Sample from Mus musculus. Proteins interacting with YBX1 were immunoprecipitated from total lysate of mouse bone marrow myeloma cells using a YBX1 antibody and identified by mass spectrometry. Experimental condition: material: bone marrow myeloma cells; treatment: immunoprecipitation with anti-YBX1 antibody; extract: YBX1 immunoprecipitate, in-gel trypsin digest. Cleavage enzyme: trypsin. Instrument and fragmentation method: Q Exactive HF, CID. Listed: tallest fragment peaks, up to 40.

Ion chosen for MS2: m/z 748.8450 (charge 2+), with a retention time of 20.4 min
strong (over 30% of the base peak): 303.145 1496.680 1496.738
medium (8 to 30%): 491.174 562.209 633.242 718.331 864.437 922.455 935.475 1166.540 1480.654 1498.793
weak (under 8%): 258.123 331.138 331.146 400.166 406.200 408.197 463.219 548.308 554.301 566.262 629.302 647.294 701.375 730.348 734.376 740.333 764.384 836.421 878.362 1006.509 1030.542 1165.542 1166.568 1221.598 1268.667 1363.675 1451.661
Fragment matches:
y_5	554.301
y_6	701.375
y_7	864.437
y_8	935.475
y_9	1006.509
y_10	1166.540
b_2	331.146
b_3	491.174
b_4	562.209
b_5	633.242
a_2	303.145
precursor-NH3²⁺	740.333
precursor	1496.680
int. HQAA	408.197
Leading candidate: [+57.0215]-C[+57.0215]IC[+57.0215]AAYFHQAAK
Conf.: 70%
Also possible: n/a